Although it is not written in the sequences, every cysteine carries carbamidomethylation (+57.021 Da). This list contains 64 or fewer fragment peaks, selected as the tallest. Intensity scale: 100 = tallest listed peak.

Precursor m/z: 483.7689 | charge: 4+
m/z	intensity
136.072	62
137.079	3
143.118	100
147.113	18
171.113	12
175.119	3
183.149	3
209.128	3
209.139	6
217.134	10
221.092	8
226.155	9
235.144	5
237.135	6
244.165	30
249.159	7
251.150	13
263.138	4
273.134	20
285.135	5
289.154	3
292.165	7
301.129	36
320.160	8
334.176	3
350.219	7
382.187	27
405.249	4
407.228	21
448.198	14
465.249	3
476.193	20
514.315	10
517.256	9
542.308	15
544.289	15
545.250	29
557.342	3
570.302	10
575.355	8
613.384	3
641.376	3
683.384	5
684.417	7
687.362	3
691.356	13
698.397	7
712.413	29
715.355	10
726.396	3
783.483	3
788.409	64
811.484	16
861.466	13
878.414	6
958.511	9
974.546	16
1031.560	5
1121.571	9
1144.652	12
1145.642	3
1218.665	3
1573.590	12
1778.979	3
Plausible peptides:
- GLYKLHVYGLPFHYPK (99%)
PTMs: none; Elemental formula: C97H138N22O20; Calculated monoisotopic mass: 1931.0458 Da; Bonds covered: 13 of 15; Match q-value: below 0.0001
Annotation: y1 (147.113); y2 (244.165); y3 (407.228); y4 (544.289); y5 (691.356); y6 (788.409); y8 (958.511); y9 (1121.571); b2 (171.113); b3 (334.176); b5 (575.355); b6 (712.413); b7 (811.484); b8 (974.546); b9 (1031.560); b10 (1144.652); y2-H2O (226.155); b5-H2O (557.342); a2 (143.118); a6 (684.417); a7 (783.483); int HV-CO (209.139); int YG (221.092); int VY-CO (235.144); int HV (237.135); int LH (251.150); int VY (263.138); int HY-CO (273.134); int FH (285.135); int YK (292.165); int HY (301.129); int VYG (320.160); int LHV (350.219); int PFH (382.187); int LYK (405.249); int FHY (448.198); int YKLH (542.308); int PFHY (545.250)

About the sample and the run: The sample was sourced from Schistosoma mansoni. The sample: material: esophageal fragment; time: adult, 45 days after mouse infection. Proteins were digested with trypsin.